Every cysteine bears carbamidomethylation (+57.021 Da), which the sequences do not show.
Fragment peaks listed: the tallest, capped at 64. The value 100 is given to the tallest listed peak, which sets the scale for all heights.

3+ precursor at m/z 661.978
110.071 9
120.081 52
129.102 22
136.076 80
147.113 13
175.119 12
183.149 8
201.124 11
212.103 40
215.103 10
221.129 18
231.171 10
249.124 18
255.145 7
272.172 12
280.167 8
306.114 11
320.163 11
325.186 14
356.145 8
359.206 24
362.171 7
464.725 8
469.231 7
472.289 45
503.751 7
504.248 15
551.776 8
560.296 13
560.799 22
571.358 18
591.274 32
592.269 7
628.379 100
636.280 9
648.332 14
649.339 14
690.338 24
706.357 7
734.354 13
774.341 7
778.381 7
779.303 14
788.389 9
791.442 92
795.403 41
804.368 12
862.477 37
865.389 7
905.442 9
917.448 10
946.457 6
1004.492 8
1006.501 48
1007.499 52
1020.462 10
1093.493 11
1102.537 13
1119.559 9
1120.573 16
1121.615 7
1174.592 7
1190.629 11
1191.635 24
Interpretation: VDFMQLMVDSQVSENNK [almost certain, 99%]
Matched intensity: 17%
Bonds covered: 9 of 16
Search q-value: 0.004
Observed mass: 1982.912 Da
Stretches of unproven order: V1-D2, M4-L6, S10-Q11, S13-N16
Marked peaks: 120.081 imm F, 129.102 y1-H2O, 147.113 y1, 215.103 b2, 362.171 b3, 591.274 y5, 690.338 y6, 706.357 a6, 734.354 b6, 865.389 b7, 905.442 y8, 946.457 b8-H2O, 1020.462 y9
Likely interfering peptide: KYDQLFPNLAYGVLSPR, 3+, precursor 661.02. Ions: 175.119 y1, 272.172 y2, 359.206 y3, 472.289 y4, 571.358 y5, 628.379 y6, 648.332 b5, 791.442 y7, 795.403 b6, 862.477 y8, 1006.501 b8, 1190.629 b10

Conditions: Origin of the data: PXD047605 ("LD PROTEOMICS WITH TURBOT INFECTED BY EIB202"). Source organism: Scophthalmus maximus. Turbot were injected intraperitoneally with PBS, live Edwardsiella piscicida EIB202, or inactivated EIB202 to test how immune stimulation changes the liver lipid droplet proteome. Liver lipid droplets were isolated 48 hours after injection and analysed by label-free quantitative proteomics. The sample: material: liver lipid droplets; time: 48 hours post-injection; treatment: PBS injection (control). Protease: trypsin. The measurements used Q Exactive HF as the mass spectrometer and HCD for fragmentation.